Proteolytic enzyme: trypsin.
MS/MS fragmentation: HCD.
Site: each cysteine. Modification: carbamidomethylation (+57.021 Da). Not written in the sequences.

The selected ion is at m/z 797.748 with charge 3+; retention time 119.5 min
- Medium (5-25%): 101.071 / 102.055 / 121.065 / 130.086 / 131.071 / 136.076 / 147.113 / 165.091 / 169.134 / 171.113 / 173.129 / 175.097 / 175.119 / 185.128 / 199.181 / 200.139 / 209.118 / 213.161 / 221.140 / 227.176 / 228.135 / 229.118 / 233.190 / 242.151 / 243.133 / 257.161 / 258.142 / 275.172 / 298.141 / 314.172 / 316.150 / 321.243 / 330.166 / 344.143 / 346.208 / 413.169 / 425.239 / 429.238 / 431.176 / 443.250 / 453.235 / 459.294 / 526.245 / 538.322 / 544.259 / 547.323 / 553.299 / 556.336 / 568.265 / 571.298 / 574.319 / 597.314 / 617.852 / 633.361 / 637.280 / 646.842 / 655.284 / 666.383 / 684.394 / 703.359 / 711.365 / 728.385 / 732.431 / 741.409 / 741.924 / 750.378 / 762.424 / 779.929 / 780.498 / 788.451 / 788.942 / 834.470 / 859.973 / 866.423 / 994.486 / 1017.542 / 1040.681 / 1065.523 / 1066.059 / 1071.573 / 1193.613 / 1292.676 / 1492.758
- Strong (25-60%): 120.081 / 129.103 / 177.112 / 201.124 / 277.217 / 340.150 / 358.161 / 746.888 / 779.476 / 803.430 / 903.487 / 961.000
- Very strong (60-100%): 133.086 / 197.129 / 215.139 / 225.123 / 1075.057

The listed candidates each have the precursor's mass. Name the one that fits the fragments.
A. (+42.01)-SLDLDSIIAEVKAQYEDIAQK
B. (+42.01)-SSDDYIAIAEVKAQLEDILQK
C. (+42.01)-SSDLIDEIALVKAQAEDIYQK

A; (+42.01)-SLDLDSIIAEVKAQYEDIAQK. b and y ion matches: 24 for A, 3 for B and 10 for C.

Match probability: 0.99
Assignments:
1075.057 y(19)++
215.139 a(2)
225.123 b(2)-H2O
340.150 b(3)-H2O
961.000 y(17)++
803.430 y(14)++
129.103 y(1)-H2O
358.161 b(3)
201.124 SI internal
746.888 y(13)++
903.487 y(16)++
1017.542 y(18)++
1065.523 y(9)
229.118 LD internal
147.113 y(1)
346.208 y(3)
173.129 SI-CO internal
243.133 b(2)
459.294 y(4)
859.973 y(15)++
1193.613 y(10)
316.150 LDS internal
102.055 a(1)
136.076 imm(Y)
597.314 y(10)++
275.172 y(2)
655.284 b(6)-H2O
646.842 y(11)++
130.086 y(1)-NH3
453.235 b(4)-H2O
200.139 KA internal
330.166 a(3)
866.423 y(7)
994.486 y(8)
431.176 DLDS internal
344.143 DLD internal
258.142 y(2)-NH3
1492.758 y(13)
199.181 II-CO internal
429.238 LDSI internal
185.128 IA internal
574.319 y(5)
101.071 imm(Q)
1292.676 y(11)
703.359 y(6)
257.161 y(2)-H2O
711.365 y(12)++
314.172 IAE internal
568.265 b(5)-H2O
1066.059 y(19)-H2O++
227.176 II internal
298.141 LDS-H2O internal